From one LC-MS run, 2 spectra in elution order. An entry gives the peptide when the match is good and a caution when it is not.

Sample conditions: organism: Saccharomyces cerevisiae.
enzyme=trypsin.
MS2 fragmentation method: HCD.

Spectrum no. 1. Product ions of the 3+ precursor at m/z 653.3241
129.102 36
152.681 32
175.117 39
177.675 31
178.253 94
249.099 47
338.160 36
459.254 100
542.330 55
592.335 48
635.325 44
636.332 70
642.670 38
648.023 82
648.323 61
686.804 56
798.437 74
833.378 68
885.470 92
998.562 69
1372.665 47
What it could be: unknown

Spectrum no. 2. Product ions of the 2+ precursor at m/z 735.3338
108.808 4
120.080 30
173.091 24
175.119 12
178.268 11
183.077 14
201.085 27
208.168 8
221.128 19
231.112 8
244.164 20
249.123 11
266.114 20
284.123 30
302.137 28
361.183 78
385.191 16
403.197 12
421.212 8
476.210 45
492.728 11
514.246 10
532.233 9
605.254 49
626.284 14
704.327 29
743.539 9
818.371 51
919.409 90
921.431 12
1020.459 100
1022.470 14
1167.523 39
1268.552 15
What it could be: no reliable match